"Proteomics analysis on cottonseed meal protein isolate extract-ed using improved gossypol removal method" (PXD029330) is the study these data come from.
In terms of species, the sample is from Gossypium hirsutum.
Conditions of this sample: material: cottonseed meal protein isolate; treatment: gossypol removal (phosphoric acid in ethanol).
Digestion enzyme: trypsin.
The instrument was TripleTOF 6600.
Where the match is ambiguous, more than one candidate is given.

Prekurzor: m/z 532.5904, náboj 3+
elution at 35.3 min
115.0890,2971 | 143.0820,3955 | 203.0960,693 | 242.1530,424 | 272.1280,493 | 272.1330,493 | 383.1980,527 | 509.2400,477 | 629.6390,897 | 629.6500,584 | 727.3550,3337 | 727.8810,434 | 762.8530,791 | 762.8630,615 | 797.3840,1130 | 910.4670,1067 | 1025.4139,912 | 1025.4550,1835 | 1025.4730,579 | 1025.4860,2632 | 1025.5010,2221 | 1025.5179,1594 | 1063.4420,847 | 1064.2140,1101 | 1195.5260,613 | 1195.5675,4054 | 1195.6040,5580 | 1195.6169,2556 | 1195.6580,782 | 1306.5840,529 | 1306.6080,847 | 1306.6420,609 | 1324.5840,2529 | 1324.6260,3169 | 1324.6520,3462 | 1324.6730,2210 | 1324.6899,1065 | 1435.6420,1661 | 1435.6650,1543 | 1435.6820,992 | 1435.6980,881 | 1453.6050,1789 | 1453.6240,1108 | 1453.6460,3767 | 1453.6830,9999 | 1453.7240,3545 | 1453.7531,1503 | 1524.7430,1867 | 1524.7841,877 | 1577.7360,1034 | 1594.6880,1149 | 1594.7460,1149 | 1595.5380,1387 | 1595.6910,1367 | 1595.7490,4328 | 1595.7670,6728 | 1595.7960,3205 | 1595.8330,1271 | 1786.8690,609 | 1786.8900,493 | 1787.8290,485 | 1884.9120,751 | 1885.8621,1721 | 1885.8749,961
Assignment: AAEEGIDIDESKYR
Match probability: 99%
Calculated mass: 1594.7475 Da; Explained intensity: 39%; Backbone bonds with an ion: 7 of 13; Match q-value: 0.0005; Neutral mass: 1594.749 Da
Peak identities:
y12+: 1453.68
prec+: 1595.77
y10+: 1195.60
b2+: 143.08
y12++: 727.36
y11+: 1324.63
y8+: 1025.49
y13+: 1524.74
b10-H2O+: 1025.46
y12-H2O+: 1435.67
y6+: 797.38
y7+: 910.47
y13++: 762.86
y11-H2O+: 1306.64
b3+: 272.13